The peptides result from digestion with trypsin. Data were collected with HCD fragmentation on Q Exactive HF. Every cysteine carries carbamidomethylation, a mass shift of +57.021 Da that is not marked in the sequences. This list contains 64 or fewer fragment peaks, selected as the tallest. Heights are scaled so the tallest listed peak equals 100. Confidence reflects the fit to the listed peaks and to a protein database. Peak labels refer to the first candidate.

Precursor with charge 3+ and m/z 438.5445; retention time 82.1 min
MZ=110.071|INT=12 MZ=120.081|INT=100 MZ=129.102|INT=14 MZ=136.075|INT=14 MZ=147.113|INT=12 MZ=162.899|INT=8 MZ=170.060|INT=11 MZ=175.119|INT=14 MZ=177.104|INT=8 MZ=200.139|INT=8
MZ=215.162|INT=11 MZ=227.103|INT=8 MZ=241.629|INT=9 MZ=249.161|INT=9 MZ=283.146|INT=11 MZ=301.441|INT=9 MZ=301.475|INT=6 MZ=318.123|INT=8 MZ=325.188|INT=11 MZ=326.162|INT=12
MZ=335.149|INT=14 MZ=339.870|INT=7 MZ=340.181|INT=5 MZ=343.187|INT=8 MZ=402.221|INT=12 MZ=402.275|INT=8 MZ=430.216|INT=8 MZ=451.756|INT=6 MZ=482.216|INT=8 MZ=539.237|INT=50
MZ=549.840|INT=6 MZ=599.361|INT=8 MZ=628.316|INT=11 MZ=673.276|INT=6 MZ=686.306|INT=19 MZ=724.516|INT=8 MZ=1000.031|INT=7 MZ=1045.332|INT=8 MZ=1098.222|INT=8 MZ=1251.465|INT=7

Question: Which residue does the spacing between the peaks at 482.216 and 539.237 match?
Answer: Difference 57.021, in line with glycine (G) (residue mass 57.021).

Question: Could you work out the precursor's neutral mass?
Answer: First m/z − 1.00728, then × 3: 1312.612 Da.

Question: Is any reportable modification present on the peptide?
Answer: No.

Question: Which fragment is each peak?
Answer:
- 175.119: y1
- 335.149: y2
- 482.216: y3
- 539.237: y4
- 686.306: y5
- 343.187: b2
- 430.216: b3
- 628.316: b5
- 318.123: y2-NH3
- 326.162: b2-NH3
- 402.221: a3
- 120.081: imm F

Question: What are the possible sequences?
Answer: WRSPTFGFCR
ID confidence: 0.99

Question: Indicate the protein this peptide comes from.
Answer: Histidine-rich glycoprotein (A0A8D1ISJ5), residues 210 to 219 (shared; other genes: 10).